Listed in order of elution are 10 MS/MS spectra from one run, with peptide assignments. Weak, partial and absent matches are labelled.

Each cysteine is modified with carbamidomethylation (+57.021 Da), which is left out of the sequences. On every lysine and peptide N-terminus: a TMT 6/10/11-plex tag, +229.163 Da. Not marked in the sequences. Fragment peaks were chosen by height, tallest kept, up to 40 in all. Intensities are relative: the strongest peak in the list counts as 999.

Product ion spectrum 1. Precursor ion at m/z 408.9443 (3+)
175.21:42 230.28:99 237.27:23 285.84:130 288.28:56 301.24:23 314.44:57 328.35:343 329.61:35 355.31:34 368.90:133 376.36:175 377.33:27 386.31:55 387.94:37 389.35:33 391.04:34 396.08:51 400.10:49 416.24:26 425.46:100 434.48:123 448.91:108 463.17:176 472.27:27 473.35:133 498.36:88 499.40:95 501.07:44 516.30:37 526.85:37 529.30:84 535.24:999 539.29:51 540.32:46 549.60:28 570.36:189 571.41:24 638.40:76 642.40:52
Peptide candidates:
- VGIRPPK, probable
- VGLRPPK, unlikely
The sequence fits with Ile and with Leu.
Labelled peaks, taking the likeliest candidate: 285.84 is y(3)²⁺; 301.24 is a(1); 328.35 is b(4)²⁺; 376.36 is y(1); 377.33 is y(1)+i; 386.31 is b(2); 425.46 is b(6)²⁺; 448.91 is y(6)²⁺; 473.35 is y(2); 499.40 is b(3); 570.36 is y(3); 571.41 is y(3)+i

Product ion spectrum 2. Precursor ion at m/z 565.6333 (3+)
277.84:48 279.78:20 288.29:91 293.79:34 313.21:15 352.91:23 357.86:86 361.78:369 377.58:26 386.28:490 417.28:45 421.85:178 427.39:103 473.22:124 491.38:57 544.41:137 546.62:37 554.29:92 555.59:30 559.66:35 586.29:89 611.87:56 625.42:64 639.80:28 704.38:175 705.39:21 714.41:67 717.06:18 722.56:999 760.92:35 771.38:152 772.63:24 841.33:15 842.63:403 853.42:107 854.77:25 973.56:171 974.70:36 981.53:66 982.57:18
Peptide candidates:
- QDLQGAMPAHELR, confident
Labelled peaks: 277.84 is y(4)²⁺; 288.29 is y(2); 361.78 is y(6)²⁺; 386.28 is b(5)²⁺; 417.28 is y(3); 421.85 is b(6)²⁺; 427.39 is y(7)²⁺; 473.22 is b(2); 491.38 is y(9)²⁺; 554.29 is y(4); 555.59 is y(10)²⁺; 586.29 is b(3); 611.87 is y(11)²⁺; 625.42 is y(5); 639.80 is b(10)²⁺; 704.38 is b(11)²⁺; 714.41 is b(4); 722.56 is y(6); 760.92 is b(12)²⁺; 771.38 is b(5); 842.63 is b(6); 853.42 is y(7); 973.56 is b(7); 974.70 is b(7)+i; 981.53 is y(9); 982.57 is y(9)+i

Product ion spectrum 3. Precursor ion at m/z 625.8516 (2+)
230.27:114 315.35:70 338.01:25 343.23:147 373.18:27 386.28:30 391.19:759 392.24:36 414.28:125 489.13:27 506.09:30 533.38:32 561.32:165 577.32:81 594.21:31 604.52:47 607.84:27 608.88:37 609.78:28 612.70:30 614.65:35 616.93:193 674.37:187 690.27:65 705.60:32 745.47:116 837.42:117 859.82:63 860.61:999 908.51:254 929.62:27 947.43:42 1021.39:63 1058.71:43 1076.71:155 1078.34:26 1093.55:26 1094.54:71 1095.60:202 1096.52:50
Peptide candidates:
- LAFLADSER, confident
Labelled peaks: 315.35 is a(1); 343.23 is b(1); 373.18 is y(3)-H2O; 386.28 is a(2); 391.19 is y(3); 392.24 is y(3)+i; 414.28 is b(2); 489.13 is y(4)-NH3; 506.09 is y(4); 533.38 is a(3); 561.32 is b(3); 577.32 is y(5); 616.93 is precursor-H2O²⁺; 674.37 is b(4); 690.27 is y(6); 745.47 is b(5); 837.42 is y(7); 860.61 is b(6); 908.51 is y(8); 929.62 is b(7)-H2O; 947.43 is b(7); 1058.71 is b(8)-H2O; 1076.71 is b(8)

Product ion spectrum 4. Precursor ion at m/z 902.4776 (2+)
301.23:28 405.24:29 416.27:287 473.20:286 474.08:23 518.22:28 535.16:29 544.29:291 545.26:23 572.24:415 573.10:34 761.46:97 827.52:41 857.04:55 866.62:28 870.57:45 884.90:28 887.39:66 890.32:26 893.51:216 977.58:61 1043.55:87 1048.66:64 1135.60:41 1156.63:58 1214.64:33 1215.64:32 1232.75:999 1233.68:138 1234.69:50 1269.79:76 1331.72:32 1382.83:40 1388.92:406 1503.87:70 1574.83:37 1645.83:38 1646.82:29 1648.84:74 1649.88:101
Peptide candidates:
- ADGVPSASELLLSCR, confident
Labelled peaks: 301.23 is b(1); 405.24 is y(3)-NH3; 416.27 is b(2); 473.20 is b(3); 474.08 is b(3)+i; 518.22 is y(4)-NH3; 544.29 is a(4); 572.24 is b(4); 573.10 is b(4)+i; 761.46 is y(6); 827.52 is b(7); 893.51 is precursor-H2O²⁺; 977.58 is y(8); 1043.55 is b(9); 1048.66 is y(9); 1135.60 is y(10); 1156.63 is b(10); 1214.64 is y(11)-H2O; 1232.75 is y(11); 1233.68 is y(11)+i; 1269.79 is b(11); 1331.72 is y(12); 1382.83 is b(12); 1388.92 is y(13); 1503.87 is y(14)

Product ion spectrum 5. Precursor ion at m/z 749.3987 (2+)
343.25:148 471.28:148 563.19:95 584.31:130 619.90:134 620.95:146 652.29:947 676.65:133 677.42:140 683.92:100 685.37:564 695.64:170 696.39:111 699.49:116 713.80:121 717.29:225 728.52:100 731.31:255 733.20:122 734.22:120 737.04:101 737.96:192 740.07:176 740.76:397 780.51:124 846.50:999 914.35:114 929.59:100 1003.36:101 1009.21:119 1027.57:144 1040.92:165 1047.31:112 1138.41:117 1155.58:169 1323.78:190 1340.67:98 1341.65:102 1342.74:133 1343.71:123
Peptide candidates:
- IQLFDSNFER, confident
Labelled peaks: 343.25 is b(1); 471.28 is b(2); 584.31 is b(3); 652.29 is y(5); 731.31 is b(4); 740.76 is precursor-H2O²⁺; 846.50 is b(5); 914.35 is y(7); 1027.57 is y(8); 1155.58 is y(9); 1323.78 is b(9)

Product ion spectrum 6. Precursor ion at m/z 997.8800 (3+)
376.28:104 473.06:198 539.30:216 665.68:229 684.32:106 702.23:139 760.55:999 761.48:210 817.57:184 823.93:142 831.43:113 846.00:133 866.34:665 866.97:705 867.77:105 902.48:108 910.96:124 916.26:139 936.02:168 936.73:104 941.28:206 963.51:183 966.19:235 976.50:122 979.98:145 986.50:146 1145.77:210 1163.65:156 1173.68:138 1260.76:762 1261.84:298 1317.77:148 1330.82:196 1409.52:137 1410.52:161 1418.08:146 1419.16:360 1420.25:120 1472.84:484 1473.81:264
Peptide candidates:
- ENPNFAFLKPDSPFNLYYK, confident
Labelled peaks: 376.28 is y(1); 539.30 is y(2); 684.32 is b(4); 702.23 is y(3); 760.55 is b(9)²⁺; 831.43 is b(5); 866.97 is b(11)²⁺; 902.48 is b(6); 1145.77 is b(16)²⁺ or y(15)-H2O²⁺; 1173.68 is y(7); 1260.76 is y(8); 1261.84 is y(8)+i; 1472.84 is y(10); 1473.81 is y(10)+i

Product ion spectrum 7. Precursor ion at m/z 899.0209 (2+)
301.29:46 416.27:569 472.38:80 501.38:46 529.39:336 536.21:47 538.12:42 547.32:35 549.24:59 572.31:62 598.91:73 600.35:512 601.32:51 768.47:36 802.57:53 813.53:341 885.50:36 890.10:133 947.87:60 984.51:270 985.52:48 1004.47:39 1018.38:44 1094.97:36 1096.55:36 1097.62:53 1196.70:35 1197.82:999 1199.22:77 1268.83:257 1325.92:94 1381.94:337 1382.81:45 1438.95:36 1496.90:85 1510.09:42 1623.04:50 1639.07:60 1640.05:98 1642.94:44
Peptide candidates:
- ADLAPATDLVELAIR, confident
Labelled peaks: 301.29 is b(1); 416.27 is b(2); 472.38 is y(4); 501.38 is a(3); 529.39 is b(3); 572.31 is a(4); 600.35 is b(4); 768.47 is b(6); 813.53 is y(7); 890.10 is precursor-H2O²⁺; 984.51 is b(8); 985.52 is b(8)+i; 1097.62 is b(9); 1196.70 is b(10); 1197.82 is y(11); 1268.83 is y(12); 1325.92 is b(11); 1381.94 is y(13); 1382.81 is y(13)+i; 1438.95 is b(12); 1496.90 is y(14); 1510.09 is b(13); 1623.04 is b(14)

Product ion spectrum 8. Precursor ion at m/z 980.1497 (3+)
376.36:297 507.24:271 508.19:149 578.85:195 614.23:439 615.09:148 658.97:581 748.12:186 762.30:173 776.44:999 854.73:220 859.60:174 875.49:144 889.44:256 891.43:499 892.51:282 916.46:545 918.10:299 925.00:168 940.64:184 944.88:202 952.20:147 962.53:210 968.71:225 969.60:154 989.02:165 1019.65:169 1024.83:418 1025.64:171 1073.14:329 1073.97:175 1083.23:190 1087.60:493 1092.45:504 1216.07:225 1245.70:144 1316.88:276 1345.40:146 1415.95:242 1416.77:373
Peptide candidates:
- FFSYDVVSAAVFNDQQDPGDMK, confident
Labelled peaks: 376.36 is y(1); 507.24 is y(2); 658.97 is b(10)²⁺; 762.30 is y(11)²⁺; 776.44 is y(5); 889.44 is b(5); 891.43 is y(6); 892.51 is y(6)+i; 1019.65 is y(7); 1024.83 is b(16)²⁺; 1073.14 is b(17)-H2O²⁺; 1083.23 is y(18)²⁺; 1087.60 is b(7); 1245.70 is b(9)

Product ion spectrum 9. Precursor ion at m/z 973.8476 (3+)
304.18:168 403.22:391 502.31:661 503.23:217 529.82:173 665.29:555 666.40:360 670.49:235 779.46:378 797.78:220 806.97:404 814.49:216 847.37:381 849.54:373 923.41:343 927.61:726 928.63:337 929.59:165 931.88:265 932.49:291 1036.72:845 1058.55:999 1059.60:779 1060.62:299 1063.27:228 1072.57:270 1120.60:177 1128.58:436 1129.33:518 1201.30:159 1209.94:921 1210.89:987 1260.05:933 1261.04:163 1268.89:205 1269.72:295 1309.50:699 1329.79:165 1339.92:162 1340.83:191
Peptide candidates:
- ALQSAGGIMPIAGNTVDNMALYVVER, probable
Labelled peaks: 304.18 is y(2); 403.22 is y(3); 502.31 is y(4); 503.23 is y(4)+i; 529.82 is b(9)²⁺; 665.29 is y(5); 670.49 is b(12)²⁺; 814.49 is b(7); 849.54 is y(7); 927.61 is b(8); 928.63 is b(8)+i; 931.88 is y(17)²⁺; 1058.55 is b(9); 1059.60 is b(9)+i; 1128.58 is b(21)²⁺; 1209.94 is b(22)²⁺; 1268.89 is b(11); 1339.92 is b(12)

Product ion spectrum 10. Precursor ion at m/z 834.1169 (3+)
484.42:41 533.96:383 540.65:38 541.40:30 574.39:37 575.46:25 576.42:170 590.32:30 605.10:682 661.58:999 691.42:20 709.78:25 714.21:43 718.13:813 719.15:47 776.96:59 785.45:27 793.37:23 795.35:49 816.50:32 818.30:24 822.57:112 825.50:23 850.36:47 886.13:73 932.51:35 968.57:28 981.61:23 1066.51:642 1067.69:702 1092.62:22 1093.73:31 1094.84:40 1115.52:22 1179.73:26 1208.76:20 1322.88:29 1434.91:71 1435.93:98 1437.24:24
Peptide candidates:
- TTFIQM[+15.9949]LAGLLPPDEGAEVPR, possible
Labelled peaks: 533.96 is y(10)²⁺; 576.42 is b(8)²⁺; 590.32 is y(11)²⁺; 605.10 is b(9)²⁺; 661.58 is b(10)²⁺; 718.13 is b(11)²⁺; 1066.51 is y(10); 1179.73 is y(11); 1208.76 is b(9); 1434.91 is b(11)

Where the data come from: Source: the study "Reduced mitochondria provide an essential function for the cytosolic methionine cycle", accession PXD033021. The sample originates from Paratrimastix pyriformis. The sample: material: cells; tmt channels: differential centrifugation subcellular fractions (LOPIT). The protease here was trypsin. Acquisition details: instrument Orbitrap Fusion, fragmentation CID. Expect fragment mass errors of up to 0.5 m/z.